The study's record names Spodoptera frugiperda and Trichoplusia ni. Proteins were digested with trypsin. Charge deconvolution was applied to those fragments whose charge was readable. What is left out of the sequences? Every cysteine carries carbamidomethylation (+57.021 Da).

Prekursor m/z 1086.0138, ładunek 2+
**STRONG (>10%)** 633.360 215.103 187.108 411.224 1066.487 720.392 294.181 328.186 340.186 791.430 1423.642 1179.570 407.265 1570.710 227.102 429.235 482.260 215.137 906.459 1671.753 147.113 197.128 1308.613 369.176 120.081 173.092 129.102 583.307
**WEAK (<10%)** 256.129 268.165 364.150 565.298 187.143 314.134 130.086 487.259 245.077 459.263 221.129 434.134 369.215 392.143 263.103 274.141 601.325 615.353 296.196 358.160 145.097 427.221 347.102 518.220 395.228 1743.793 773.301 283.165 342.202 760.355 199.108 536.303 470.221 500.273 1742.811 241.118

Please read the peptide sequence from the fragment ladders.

Precursor neutral mass is 2170.013 Da (m/z 1086.0138, charge state 2+).

y fragments, read from the C-terminus, starting with one water and one proton (19.018):
y1 147.113: +128.095 = K
y2 294.181: +147.068 = F
y3 407.265: +113.084 = L/I
y4 536.303: +129.038 = E
y5 633.360: +97.057 = P
y6 720.392: +87.032 = S
y7 791.430: +71.038 = A
y8 906.459: +115.029 = D
y9 1066.487: +160.028 = C(+57.02)
y10 1179.570: +113.083 = L/I
y11 1308.613: +129.043 = E
y12 1423.642: +115.029 = D
y13 1570.710: +147.068 = F
y14 1671.753: +101.043 = T
Last y -> MH+ (whole peptide): 499.27 = an open gap

Start at 1.007 (a proton) and follow the b series from the N-terminus:
b2 215.103: +214.096 = a gap, perhaps D + V
b3 328.186: +113.083 = L/I
b4 429.235: +101.049 = T
b5 500.273: +71.038 = A
b6 601.325: +101.052 = T

Result: [gap 214.096]LTATFDELCDASPELFK, incomplete where a mass is shown. L = Leu or Ile.

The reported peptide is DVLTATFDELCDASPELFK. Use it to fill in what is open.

214.096 = DV (calculated 214.095)
The whole peptide comes to 2170.014 Da, against 2170.013 measured.

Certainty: secure, 99%
Assigned peaks: 120.081 is Imm-F, 129.102 is y1-H2O, 130.086 is y1-NH3, 145.097 is internal TA-CO, 147.113 is y1, 173.092 is internal TA, 187.108 is a2, 187.143 is internal LT-CO, 197.128 is internal LT-H2O, 199.108 is internal PE-CO, 215.103 is b2, 215.137 is internal LT, 227.102 is internal PE, 245.077 is internal DE, 256.129 is internal ASP, 263.103 is internal FD, 274.141 is internal TAT, 294.181 is y2, 314.134 is internal SPE, 328.186 is b3, 340.186 is internal PEL, 347.102 is internal CDA, 358.160 is internal DEL, 364.150 is internal TFD, 392.143 is internal FDE, 407.265 is y3, 411.224 is b4-H2O, 427.221 is internal SPEL, 429.235 is b4, 434.134 is internal CDAS, 482.260 is b5-H2O, 487.259 is internal PELF, 500.273 is b5, 536.303 is y4, 583.307 is b6-H2O, 601.325 is b6, 615.353 is y5-H2O, 633.360 is y5, 720.392 is y6, 791.430 is y7, 906.459 is y8, 1066.487 is y9, 1179.570 is y10, 1308.613 is y11, 1423.642 is y12, 1570.710 is y13, 1671.753 is y14